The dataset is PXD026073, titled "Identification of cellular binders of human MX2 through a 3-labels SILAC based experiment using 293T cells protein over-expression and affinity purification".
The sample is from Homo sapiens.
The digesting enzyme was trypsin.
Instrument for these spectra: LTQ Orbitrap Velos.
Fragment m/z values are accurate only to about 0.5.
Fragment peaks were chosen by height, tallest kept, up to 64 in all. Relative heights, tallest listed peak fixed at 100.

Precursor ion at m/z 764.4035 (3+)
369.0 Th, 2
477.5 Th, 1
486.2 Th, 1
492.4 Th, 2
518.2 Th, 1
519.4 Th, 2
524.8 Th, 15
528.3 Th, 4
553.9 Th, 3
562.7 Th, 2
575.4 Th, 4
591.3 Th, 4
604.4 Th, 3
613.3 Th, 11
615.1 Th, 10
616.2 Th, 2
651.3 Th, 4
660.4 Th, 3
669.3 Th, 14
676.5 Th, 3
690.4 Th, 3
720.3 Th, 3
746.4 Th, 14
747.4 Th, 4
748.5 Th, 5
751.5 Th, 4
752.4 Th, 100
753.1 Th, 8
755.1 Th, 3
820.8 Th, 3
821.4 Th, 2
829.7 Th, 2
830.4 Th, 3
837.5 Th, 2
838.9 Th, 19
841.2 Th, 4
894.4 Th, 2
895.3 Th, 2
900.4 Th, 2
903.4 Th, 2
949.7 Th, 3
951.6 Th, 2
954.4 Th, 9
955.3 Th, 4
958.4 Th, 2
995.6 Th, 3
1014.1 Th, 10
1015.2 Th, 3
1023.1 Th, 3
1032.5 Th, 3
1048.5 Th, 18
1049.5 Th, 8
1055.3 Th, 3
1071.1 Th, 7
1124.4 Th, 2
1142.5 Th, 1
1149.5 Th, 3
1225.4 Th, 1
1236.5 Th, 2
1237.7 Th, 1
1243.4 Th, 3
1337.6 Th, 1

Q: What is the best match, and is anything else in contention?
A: VEEQEPELTSTPNFVVEVIK(+4) (confidence 99%)

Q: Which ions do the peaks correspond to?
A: y9(2+) 524.8, y10(2+) 575.4, y5 591.3, b11-H2O(2+) 613.3, b5 615.1, b5 isotope 616.2, y12(2+) 669.3, y6 690.4, y7 837.5, y15(2+) 838.9, b7 841.2, y16(2+) 903.4, y8 951.6, b8 954.4, b8 isotope 955.3, b18(2+) 1014.1, y9 1048.5, y9 isotope 1049.5, b9 1055.3, b19(2+) 1071.1, b10-H2O 1124.4, b10 1142.5, y10 1149.5, b11 1243.4, y12 1337.6

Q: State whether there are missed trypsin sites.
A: Missed sites: 0.